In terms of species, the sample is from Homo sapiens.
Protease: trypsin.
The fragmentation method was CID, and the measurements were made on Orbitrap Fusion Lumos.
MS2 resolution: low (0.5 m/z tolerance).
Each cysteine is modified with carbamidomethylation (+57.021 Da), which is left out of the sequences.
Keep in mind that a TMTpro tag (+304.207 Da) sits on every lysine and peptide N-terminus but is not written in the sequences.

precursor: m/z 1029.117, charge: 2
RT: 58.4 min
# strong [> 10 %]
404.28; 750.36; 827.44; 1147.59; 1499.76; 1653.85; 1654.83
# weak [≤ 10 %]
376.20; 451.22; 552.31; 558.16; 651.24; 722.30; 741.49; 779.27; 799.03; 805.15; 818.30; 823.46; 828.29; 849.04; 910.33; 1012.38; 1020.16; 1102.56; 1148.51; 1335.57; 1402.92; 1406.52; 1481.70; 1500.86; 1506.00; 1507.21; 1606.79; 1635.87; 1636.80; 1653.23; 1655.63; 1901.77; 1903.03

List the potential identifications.
#1 VPGPPGTPQVTAVTK [high, 99%]

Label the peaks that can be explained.
mz,ion
376.20,a1
404.28,b1
451.22,y1
552.31,y2
558.16,b3
651.24,y3
722.30,y4
750.36,y12 2+
823.46,y5
827.44,y14 2+
910.33,b7
1020.16,p-H2O 2+
1147.59,y8
1148.51,y8 M+1
1335.57,b11
1402.92,y11
1481.70,y12-H2O
1499.76,y12
1500.86,y12 M+1
1506.00,b13
1606.79,b14
1635.87,y14-H2O
1653.85,y14
1654.83,y14 M+1

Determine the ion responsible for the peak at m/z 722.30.
The ion y4 gives the peak at m/z 722.30; it corresponds to the last 4 residues (AVTK), charge 1+.

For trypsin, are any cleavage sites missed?
There are none.